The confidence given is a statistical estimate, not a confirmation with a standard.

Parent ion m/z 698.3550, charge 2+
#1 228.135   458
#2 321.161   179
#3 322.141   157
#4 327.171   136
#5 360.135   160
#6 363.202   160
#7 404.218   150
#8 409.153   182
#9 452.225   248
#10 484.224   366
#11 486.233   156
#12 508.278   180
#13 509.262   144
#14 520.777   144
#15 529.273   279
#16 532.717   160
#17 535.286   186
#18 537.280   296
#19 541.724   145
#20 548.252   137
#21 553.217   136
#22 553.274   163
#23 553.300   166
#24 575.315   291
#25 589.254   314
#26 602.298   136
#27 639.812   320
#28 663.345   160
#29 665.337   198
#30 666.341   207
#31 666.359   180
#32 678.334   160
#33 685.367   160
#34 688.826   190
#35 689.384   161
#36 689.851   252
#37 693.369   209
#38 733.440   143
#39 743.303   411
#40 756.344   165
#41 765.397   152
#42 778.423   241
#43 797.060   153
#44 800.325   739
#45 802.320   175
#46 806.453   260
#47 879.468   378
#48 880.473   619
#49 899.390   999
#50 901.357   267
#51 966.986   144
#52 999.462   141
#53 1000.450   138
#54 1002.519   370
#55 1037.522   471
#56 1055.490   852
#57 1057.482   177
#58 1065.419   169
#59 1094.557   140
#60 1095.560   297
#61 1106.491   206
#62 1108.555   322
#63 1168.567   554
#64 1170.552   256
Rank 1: VQIGVVGGSDYC[Propionamide]K, near certain, 99%
PTMs: propionamide on C12
Molecular formula: C60H98N16O20S
Precursor error: +6.5 ppm
Explained intensity: 30%
Bond coverage: 7 of 12
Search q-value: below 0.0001
From protein: Phosphomannomutase 1 (PMM1, Q92871)
Protein positions: 46-58
Species: Homo sapiens
Neutral mass: 1394.695 Da
Order not fixed by the main ion series: V1-Q2, G4-V5, G8-D10, C12-K13
Peak assignments: {"321.161": "y2", "484.224": "y3", "743.303": "y6", "800.325": "y7", "899.390": "y8", "1055.490": "y10", "1168.567": "y11", "228.135": "b2", "639.812": "y12-H2O^2"}
Further peaks fit a co-eluting peptide: LGESQTLQQFSR, 2+, precursor 697.36. Ions: y4 537.280, y5 665.337, y6 778.423, y7 879.468, y9 1094.557

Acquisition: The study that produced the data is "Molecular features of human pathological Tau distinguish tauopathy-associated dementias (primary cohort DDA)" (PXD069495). Source organism: Homo sapiens. Conditions of this sample: material: cerebral cortex; clinical group: Alzheimer disease; extract: sarkosyl-insoluble fraction. Proteolysis was carried out with trypsin. For these measurements the instrument was timsTOF Pro.